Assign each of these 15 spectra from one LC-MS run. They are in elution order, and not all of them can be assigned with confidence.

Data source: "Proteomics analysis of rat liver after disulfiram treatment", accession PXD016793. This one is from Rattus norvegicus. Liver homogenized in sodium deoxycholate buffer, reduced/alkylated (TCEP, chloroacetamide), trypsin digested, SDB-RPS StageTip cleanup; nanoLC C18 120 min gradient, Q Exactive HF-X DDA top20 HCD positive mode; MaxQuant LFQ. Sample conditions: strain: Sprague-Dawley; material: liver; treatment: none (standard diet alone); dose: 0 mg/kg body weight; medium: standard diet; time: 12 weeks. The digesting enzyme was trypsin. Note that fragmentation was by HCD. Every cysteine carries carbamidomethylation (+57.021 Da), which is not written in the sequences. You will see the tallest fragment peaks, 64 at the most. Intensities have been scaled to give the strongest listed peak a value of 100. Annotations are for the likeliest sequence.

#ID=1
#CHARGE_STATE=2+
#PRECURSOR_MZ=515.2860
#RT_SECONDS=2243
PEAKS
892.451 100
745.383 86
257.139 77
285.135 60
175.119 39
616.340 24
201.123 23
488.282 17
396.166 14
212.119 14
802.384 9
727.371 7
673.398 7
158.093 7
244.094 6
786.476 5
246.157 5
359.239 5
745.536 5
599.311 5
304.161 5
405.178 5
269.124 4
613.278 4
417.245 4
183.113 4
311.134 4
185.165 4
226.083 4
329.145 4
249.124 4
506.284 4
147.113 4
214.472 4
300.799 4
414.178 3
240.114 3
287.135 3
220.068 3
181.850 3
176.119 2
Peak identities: no assignments
Candidate: unidentified
Measured neutral mass: 1028.557 Da

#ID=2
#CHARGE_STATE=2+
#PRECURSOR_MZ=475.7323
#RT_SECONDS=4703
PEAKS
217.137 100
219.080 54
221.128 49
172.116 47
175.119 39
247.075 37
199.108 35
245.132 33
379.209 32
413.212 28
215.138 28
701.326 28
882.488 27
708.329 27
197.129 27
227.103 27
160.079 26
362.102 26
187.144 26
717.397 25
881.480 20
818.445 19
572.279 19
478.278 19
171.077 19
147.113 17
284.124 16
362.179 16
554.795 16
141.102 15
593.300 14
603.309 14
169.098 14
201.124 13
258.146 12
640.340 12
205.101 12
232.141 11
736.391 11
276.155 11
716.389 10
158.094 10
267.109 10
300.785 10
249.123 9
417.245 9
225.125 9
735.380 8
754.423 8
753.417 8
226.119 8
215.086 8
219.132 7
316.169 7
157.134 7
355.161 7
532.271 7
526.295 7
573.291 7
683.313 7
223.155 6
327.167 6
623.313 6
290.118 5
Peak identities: y1 at 175.119, y3 at 379.209, a2 at 215.138, y6 at 708.329, y4 at 478.278, y3-NH3 at 362.179, y5 at 593.300, y2 at 232.141, y1-NH3 at 158.094, b2-H2O at 225.125
Candidate: ELDDVFGR [0.95]
Elemental formula: C41H63N11O15 | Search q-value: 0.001 | Measured neutral mass: 949.450 Da | Residues whose order the peaks leave open: E1-L2
Probable co-eluting peptide: MLAPEGALNIHEK/3 at m/z 474.92, with y1 at 147.113, b2 at 245.132, y2 at 276.155, b3 at 316.169, y3 at 413.212, y4 at 526.295, y5 at 640.340, y8 at 881.480

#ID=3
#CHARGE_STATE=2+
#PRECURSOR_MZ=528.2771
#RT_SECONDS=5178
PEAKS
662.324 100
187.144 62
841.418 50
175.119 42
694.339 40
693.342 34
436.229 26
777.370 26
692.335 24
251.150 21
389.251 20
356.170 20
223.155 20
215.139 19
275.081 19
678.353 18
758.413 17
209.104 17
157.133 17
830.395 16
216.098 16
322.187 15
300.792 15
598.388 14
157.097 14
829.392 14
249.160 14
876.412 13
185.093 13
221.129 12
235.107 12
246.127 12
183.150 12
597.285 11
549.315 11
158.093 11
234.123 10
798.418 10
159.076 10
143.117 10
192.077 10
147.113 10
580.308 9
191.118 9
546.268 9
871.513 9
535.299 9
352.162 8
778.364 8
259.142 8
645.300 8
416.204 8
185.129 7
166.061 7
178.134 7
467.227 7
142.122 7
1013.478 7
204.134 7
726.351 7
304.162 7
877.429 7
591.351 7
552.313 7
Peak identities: a2 at 187.144, y6 at 841.418, y1 at 175.119, b2 at 215.139, y5 at 678.353, y4 at 549.315, y1-NH3 at 158.093
Candidate: TLYEVFQR [0.65]
Measured neutral mass: 1054.540 Da

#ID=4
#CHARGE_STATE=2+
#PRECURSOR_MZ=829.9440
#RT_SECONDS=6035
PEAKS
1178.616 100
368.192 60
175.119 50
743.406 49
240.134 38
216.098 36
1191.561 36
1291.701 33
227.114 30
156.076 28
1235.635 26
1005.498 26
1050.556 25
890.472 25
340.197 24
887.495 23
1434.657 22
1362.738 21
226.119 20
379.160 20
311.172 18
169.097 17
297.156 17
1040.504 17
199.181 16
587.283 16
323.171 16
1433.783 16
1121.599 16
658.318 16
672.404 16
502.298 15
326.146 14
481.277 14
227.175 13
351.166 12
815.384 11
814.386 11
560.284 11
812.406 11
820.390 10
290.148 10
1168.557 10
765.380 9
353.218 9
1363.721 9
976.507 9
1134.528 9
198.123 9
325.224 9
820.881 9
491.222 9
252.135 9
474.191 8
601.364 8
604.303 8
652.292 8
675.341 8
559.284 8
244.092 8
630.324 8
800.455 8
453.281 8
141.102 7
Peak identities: y9 at 1178.616, b5 at 368.192, y1 at 175.119, b3 at 240.134, y10 at 1291.701, a5 at 340.197, b4 at 311.172, b2 at 169.097, internal-PAAG at 297.156, b6 at 481.277, a6 at 453.281, a2 at 141.102
Candidate: APAAGLDANFPFRRR [0.40]
Measured neutral mass: 1657.873 Da
Probable co-eluting peptide: ILDQGEDFPASELAR/2 at m/z 830.91, with b2 at 227.175, y7 at 743.406, y8 at 890.472, y9 at 1005.498, y11 at 1191.561, y13 at 1434.657

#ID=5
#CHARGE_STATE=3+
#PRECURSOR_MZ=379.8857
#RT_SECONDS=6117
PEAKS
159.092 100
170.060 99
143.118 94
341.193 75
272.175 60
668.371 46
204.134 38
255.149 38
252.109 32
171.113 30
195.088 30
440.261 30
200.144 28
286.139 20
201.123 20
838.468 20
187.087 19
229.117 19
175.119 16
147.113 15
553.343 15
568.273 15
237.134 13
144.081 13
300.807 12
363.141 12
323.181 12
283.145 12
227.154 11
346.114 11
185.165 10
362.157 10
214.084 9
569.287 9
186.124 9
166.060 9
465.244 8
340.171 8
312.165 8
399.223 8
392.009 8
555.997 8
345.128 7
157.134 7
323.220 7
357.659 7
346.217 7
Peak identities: no assignments
Candidate: no confident match
Measured neutral mass: 1136.635 Da

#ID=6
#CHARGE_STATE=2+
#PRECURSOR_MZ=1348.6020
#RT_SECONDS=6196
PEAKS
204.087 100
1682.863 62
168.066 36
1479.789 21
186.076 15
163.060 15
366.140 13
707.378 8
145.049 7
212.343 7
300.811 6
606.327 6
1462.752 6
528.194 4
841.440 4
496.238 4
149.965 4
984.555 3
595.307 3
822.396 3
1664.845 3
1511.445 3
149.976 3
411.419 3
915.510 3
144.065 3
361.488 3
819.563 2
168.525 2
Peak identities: no assignments
Candidate: no reliable match
Measured neutral mass: 2695.189 Da

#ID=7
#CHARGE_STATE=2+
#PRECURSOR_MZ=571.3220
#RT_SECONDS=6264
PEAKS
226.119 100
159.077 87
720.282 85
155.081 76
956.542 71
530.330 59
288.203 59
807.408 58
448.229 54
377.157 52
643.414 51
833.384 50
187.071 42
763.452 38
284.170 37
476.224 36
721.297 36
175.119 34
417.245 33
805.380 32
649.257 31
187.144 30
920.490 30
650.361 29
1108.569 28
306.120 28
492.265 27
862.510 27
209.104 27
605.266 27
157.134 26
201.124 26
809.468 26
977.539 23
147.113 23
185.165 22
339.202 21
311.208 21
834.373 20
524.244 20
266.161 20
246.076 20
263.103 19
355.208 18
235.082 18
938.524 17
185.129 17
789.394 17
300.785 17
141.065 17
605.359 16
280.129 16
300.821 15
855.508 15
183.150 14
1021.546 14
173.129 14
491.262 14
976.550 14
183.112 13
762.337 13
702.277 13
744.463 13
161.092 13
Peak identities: no assignments
Candidate: none found
Measured neutral mass: 1140.629 Da

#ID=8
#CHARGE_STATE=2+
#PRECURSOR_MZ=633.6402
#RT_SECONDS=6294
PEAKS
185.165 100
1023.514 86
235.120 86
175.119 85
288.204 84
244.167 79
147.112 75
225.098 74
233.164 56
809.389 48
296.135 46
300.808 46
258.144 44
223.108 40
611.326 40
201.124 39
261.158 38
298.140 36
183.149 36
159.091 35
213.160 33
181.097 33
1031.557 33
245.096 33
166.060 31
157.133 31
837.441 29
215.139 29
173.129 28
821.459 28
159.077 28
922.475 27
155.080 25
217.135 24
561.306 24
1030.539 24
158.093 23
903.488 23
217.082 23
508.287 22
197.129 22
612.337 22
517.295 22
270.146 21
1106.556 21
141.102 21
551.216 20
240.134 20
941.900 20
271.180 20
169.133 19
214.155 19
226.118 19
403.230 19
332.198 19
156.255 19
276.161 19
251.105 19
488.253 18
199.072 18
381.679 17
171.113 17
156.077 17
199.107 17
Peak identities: no assignments
Candidate: none found
Measured neutral mass: 1265.266 Da

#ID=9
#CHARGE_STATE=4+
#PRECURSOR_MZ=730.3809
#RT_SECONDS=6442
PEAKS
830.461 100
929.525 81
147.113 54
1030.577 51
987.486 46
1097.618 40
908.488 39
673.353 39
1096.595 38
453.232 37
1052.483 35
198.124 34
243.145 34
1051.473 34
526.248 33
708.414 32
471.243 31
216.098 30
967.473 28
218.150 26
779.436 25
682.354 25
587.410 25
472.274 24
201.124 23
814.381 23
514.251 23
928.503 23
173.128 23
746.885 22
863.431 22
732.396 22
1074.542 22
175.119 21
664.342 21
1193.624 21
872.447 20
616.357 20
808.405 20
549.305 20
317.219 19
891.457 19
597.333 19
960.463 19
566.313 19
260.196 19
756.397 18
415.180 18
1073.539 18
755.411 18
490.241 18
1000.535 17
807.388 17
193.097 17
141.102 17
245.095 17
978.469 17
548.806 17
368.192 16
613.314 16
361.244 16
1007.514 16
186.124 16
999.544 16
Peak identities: no assignments
Candidate: unassigned
Measured neutral mass: 2917.494 Da

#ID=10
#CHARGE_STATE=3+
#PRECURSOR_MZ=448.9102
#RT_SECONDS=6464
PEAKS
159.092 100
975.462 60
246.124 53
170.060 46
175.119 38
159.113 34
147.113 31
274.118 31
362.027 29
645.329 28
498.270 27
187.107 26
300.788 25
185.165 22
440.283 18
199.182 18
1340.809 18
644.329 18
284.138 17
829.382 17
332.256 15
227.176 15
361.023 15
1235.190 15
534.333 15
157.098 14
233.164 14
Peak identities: no assignments
Candidate: not identified
Measured neutral mass: 1343.709 Da

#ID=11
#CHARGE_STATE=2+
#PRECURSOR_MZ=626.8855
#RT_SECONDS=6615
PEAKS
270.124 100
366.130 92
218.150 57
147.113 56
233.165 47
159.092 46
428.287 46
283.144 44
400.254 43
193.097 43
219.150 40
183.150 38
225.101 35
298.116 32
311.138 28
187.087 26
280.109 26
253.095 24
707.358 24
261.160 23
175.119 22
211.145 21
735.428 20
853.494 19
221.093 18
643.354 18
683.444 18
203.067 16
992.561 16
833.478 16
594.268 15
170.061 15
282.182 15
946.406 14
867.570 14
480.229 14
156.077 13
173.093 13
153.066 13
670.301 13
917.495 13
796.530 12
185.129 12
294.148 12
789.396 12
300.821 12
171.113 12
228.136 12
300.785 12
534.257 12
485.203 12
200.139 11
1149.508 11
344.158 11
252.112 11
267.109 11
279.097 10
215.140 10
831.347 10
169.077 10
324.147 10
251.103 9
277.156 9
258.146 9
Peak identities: y1 at 147.113, y4 at 400.254, y7 at 683.444, y9 at 867.570, y8 at 796.530, b2 at 171.113, b3 at 258.146
Candidate: IGSQALGLIPGVK [0.90]
Elemental formula: C57H101N15O16 | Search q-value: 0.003 | Measured neutral mass: 1251.756 Da | Residues whose order the peaks leave open: I1-G2, G7-I9, P10-V12

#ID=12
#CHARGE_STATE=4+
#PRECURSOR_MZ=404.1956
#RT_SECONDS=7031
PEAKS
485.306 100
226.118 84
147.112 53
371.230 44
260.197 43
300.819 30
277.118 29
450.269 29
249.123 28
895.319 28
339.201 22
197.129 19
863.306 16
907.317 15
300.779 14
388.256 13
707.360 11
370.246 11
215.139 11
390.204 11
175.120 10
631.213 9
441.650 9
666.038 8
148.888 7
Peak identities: no assignments
Candidate: no reliable match
Measured neutral mass: 1612.753 Da

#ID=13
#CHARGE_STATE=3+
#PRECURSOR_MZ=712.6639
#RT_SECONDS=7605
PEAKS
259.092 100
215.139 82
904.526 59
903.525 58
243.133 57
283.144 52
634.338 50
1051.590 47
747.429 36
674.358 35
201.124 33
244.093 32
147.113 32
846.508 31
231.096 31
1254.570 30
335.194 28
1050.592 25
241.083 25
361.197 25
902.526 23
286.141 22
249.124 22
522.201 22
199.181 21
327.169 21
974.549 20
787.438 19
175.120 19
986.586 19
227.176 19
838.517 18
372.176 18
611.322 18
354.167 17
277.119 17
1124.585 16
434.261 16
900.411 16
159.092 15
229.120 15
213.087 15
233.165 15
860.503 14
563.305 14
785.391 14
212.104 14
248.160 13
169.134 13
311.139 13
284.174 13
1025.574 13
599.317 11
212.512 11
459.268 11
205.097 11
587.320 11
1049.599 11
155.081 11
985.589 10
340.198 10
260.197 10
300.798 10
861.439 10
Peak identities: no assignments
Candidate: unassigned
Measured neutral mass: 2134.970 Da

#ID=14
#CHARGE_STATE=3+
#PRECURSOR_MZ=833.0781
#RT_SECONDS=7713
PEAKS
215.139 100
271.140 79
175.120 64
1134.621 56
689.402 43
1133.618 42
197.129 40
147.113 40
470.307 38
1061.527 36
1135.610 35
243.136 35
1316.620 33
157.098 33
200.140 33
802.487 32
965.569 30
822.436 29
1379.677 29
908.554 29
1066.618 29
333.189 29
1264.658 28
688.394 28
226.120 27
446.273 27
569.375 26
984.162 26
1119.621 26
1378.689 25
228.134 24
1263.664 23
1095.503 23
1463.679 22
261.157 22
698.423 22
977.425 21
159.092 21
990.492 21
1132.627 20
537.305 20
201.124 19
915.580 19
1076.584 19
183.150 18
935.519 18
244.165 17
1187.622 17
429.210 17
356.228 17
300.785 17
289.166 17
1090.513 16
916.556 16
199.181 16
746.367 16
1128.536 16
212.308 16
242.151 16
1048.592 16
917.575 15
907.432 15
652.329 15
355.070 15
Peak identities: no assignments
Candidate: unknown
Measured neutral mass: 2496.212 Da

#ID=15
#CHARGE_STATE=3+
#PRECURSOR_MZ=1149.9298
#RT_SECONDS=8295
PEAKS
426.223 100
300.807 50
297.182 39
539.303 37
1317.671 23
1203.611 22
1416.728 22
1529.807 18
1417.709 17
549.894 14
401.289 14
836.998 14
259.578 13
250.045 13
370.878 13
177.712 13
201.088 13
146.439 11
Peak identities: no assignments
Candidate: no reliable match
Measured neutral mass: 3446.768 Da